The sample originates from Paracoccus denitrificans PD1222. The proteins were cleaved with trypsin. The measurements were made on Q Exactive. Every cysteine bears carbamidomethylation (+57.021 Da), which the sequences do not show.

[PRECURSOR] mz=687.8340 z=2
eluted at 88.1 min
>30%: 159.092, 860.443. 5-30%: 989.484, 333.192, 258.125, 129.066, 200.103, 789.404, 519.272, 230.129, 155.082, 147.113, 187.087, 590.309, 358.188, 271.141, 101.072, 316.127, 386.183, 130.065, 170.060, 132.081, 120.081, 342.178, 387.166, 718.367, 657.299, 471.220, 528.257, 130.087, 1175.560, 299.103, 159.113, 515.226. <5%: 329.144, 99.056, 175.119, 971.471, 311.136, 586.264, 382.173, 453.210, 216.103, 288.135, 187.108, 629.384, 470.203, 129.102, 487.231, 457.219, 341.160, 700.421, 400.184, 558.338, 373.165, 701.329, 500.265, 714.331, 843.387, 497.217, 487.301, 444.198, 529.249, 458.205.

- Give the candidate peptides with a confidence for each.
  GAAWEAAQAWWK (near certain, 99%)

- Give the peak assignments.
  [(147.113, "y1"), (333.192, "y2"), (519.272, "y3"), (590.309, "y4"), (718.367, "y5"), (789.404, "y6"), (860.443, "y7"), (989.484, "y8"), (1175.560, "y9"), (129.066, "b2"), (200.103, "b3"), (386.183, "b4"), (515.226, "b5"), (586.264, "b6"), (657.299, "b7"), (129.102, "y1-H2O"), (130.087, "y1-NH3"), (971.471, "y8-H2O"), (497.217, "b5-H2O"), (101.072, "a2"), (358.188, "a4"), (487.231, "a5"), (230.129, "int(AW-CO)"), (258.125, "int(AW)"), (271.141, "int(AAQ)"), (288.135, "int(WE-CO)"), (316.127, "int(WE)"), (342.178, "int(AAQA)"), (373.165, "int(WW)"), (387.166, "int(AWE)"), (400.184, "int(EAAQ)"), (457.219, "int(AQAW)"), (458.205, "int(AAWE)"), (159.092, "immonium W")]

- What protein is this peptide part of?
  3-isopropylmalate dehydratase large subunit (leuC, A1B513), residues 261 to 272.